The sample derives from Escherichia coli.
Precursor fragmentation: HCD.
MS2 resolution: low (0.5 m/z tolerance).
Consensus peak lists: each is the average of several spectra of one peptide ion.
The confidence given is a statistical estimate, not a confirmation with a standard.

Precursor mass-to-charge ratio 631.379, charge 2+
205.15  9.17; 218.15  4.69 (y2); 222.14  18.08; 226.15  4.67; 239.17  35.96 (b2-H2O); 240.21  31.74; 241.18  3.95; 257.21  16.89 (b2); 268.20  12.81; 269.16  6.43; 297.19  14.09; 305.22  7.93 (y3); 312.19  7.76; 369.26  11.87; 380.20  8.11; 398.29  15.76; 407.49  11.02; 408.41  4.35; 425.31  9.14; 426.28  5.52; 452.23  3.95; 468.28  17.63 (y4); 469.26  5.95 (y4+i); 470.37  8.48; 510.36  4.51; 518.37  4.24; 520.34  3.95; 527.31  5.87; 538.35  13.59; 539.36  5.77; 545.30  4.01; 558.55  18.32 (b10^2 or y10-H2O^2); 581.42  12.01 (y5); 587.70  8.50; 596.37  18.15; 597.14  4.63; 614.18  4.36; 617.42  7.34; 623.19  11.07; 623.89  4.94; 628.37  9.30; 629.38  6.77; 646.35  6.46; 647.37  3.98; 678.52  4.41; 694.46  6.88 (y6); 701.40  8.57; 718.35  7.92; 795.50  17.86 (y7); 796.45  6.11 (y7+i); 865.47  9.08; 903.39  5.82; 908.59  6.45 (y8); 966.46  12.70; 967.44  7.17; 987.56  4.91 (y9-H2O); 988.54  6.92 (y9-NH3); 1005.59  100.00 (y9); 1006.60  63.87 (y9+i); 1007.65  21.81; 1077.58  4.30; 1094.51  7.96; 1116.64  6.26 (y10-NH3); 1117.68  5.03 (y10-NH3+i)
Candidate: KQPLTLLYSAK
Certainty: 99%
Formula: C59H100N14O16
Monoisotopic mass: 1260.7442 Da
Share of listed intensity explained: 46%
Protein: Uncharacterized protein YeaO (yeaO, P76243)
Species: Escherichia coli